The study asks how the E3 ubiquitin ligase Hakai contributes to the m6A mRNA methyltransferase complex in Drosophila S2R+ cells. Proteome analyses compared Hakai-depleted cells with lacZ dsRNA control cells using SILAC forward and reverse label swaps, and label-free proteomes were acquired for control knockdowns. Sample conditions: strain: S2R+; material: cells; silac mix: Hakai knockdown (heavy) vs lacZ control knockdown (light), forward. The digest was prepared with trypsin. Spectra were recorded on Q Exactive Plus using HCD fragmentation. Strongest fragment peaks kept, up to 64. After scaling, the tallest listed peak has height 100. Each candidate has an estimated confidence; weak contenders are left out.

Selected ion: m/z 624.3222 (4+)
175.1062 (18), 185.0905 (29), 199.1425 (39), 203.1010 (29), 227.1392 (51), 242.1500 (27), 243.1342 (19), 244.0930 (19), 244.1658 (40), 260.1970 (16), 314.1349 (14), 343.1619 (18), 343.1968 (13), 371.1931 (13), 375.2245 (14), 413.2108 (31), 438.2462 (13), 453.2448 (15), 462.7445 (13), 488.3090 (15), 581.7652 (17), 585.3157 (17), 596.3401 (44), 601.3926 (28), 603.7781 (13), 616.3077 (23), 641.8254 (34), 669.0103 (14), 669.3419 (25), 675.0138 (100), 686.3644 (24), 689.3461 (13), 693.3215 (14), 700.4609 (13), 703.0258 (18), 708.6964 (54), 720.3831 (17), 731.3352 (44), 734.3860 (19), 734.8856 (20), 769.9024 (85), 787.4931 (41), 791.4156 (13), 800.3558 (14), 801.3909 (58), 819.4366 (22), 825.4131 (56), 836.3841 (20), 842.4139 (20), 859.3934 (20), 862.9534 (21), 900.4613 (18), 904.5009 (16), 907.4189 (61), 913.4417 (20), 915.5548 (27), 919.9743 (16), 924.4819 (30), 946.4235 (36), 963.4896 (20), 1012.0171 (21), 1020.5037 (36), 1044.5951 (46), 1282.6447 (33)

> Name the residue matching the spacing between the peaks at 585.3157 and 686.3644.
That is a gap of 101.0487, so it matches threonine (T) (residue mass 101.0477).

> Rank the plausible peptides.
* AGLETPSNSVAGKPGDIVDTFGHPK, 0.99

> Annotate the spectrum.
y20+++ = 675.0138 | y15++ = 769.9024 | y7 = 801.3909 | y21+++ = 708.6964 | y2-NH3 = 227.1392 | y2 = 244.1658 | b21-NH3++ = 1020.5037 | y12++ = 641.8254 | y12 = 1282.6447 | internal PS = 185.0905 | b3 = 242.1500 | y6-NH3 = 669.3419 | y6 = 686.3644 | y16++ = 819.4366 | y17++ = 862.9534 | y20++ = 1012.0171 | y19++ = 963.4896 | y14++ isotope = 734.8856 | y14++ = 734.3860 | internal LE = 243.1342 | y8 = 900.4613 | y5 = 585.3157 | y18++ = 919.9743 | b4 = 371.1931 | y4 = 438.2462 | a4 = 343.1968